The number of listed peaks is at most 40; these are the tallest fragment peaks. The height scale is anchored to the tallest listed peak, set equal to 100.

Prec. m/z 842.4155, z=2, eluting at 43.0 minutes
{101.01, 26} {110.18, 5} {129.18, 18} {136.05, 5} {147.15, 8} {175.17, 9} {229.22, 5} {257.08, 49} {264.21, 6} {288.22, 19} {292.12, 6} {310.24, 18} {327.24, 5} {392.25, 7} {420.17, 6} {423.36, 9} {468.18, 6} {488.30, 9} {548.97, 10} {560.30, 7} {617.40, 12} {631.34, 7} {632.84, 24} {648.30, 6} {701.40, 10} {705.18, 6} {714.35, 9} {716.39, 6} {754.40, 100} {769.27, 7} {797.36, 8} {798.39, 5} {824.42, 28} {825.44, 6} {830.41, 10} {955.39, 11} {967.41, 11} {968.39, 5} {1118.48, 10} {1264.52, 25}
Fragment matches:
y1: 147.15
y2: 310.24
y3: 423.36
y5: 617.40
y6: 716.39
y7: 830.41
y8: 967.41
y9++: 548.97
y11: 1264.52
y11++: 632.84
y12++: 714.35
b3: 257.08
b4: 420.17
b12++: 631.34
y2-H2O: 292.12
a2: 101.01
a3: 229.22
a4: 392.25
b2 or y1-H2O: 129.18
immonium H: 110.18
immonium Y: 136.05
Top hit: GAQYPAEHNVGHLYK (secure, 99%)
PTMs: none | Theoretical neutral mass: 1682.8165 Da | Bond coverage: 10 of 14 | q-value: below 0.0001 | Observed mass: 1682.816 Da

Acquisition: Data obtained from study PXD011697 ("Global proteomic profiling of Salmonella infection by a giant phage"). The sample was obtained from Salmonella phage SPN3US. Conditions of this sample: material: cells; medium: M9CA medium with glucose. Digested with trypsin. The peptides were measured on Orbitrap Fusion Lumos. MS2 resolution: low (0.5 m/z tolerance).